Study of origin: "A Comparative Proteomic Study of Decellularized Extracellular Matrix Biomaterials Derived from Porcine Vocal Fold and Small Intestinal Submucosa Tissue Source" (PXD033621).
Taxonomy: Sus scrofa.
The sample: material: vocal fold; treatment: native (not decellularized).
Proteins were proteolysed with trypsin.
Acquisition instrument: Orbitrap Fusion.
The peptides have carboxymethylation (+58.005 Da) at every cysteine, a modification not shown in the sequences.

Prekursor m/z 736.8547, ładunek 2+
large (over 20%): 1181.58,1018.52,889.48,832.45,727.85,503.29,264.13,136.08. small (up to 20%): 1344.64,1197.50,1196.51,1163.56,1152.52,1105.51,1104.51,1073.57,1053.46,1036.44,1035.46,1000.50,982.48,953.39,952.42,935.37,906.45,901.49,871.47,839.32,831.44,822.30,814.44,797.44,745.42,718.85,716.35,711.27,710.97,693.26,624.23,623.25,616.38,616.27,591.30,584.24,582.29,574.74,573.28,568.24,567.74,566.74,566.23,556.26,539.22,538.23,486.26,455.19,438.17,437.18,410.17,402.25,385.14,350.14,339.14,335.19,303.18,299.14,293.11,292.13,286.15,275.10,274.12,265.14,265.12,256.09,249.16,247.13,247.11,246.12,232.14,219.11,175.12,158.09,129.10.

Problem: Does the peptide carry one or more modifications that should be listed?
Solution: No modifications to list.

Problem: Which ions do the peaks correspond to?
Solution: 136.08 imm(Y) | 158.09 y1-17 | 175.12 y1 | 232.14 y2 | 264.13 a2 | 265.12 int(YE-28) | 274.12 b2-18 | 275.10 b2-17 | 286.15 y3-17 | 292.13 b2 | 293.11 int(YE) | 303.18 y3 | 350.14 int(YEG) | 402.25 y4 | 437.18 b3-18 | 438.17 b3-17 | 455.19 b3 | 486.26 y5-17 | 503.29 y5 | 566.23 b4-18 | 582.29 y11-18^2 | 584.24 b4 | 616.38 y6 | 623.25 b5-18 | 624.23 b5-17 | 727.85 p-18^2 | 745.42 y7 | 814.44 y8-18 | 832.45 y8 | 839.32 b7-18 | 871.47 y9-18 | 889.48 y9 | 953.39 b8-17 | 1000.50 y10-18 | 1018.52 y10 | 1152.52 b10-18 | 1163.56 y11-18 | 1181.58 y11 | 1344.64 y12

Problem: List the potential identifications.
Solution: QYYEGSEITVAGR
Confidence: 99%
Not ruled out: none

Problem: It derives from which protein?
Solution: Inter-alpha-trypsin inhibitor heavy chain H1 (ITIH1, Q29052), residues 494 to 506 (shared; other genes: 19).

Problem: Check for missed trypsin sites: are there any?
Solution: Missed cleavages: none.

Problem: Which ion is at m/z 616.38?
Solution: The ion at m/z 616.38 is y6, corresponding to the last 6 residues (ITVAGR), charge 1+.